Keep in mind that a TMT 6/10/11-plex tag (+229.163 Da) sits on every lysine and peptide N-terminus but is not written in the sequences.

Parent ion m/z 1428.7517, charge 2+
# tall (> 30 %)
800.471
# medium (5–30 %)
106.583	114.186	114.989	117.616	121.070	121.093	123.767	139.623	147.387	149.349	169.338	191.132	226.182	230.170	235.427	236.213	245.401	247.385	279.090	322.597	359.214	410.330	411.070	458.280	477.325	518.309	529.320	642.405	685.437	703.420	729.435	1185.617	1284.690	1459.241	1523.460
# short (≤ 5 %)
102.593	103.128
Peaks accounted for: 230.170 -> whole tag, 359.214 -> b1+, 458.280 -> b2+, 477.325 -> y2+, 529.320 -> b3+, 642.405 -> b4+, 703.420 -> y4+, 729.435 -> b5+, 800.471 -> y5+, 1185.617 -> b9+, 1284.690 -> b10+
Ranked matches:
1) EVALSPETEVAPTGDM[+15.9949]ALPPETK (0.90)
Mods: oxidation on M16
Formula: C119[13C]8H208N26[15N]2O43S
Precursor error: +0.3 ppm
Matched intensity: 56%
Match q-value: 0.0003
Source protein: Microtubule-associated protein (MAP4, A0A8C0P3H4)
Taxon: Canis lupus
Neutral mass: 2855.489 Da

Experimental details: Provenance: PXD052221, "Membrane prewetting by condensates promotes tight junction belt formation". Taxonomy: Canis lupus familiaris. Sample conditions: strain: MDCK-II. Digestion protease: trypsin. The peptides were measured on Orbitrap Fusion Lumos.